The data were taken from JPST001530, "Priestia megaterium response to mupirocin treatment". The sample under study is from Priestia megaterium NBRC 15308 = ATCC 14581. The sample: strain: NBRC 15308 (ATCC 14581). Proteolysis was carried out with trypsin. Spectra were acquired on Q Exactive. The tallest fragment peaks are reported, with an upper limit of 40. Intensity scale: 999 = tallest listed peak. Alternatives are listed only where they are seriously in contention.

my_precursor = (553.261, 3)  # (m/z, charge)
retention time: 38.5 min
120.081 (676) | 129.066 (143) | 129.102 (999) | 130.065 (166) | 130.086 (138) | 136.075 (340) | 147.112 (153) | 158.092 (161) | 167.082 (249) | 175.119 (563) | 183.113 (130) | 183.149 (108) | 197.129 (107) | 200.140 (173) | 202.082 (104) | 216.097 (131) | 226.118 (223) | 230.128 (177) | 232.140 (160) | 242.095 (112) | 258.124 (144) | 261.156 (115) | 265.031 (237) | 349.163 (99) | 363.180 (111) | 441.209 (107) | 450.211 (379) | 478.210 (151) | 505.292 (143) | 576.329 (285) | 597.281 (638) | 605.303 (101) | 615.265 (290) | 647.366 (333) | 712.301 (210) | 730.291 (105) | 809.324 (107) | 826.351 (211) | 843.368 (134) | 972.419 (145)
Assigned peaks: 120.08 is imm(F), 158.09 is y(1)-17, 175.12 is y(1), 202.08 is b(2), 232.14 is y(2), 363.18 is y(3), 450.21 is y(4), 597.28 is y(5), 605.30 is b(5), 712.30 is y(6), 809.32 is y(7)-17, 826.35 is y(7)
Assignment: SNKFQQVNDFSMGR
Est. probability: 0.99
Not ruled out: -
Mods: none | Molecular formula: C70H108N22O23S | Calculated mass: 1656.7678 Da | Intensity explained: 38% | Bond coverage: 9 of 13 | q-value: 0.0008 | Protein: Hut operon positive regulatory protein (hutP, A0A0B6AII8) | Protein positions: 2-15 | Precursor neutral mass: 1656.761 Da
Looks chimeric with: QMVSQIELDHEACR (3+), giving 349.16 is y(3), 478.21 is y(4), 615.27 is y(5), 730.29 is y(6), 972.42 is y(8)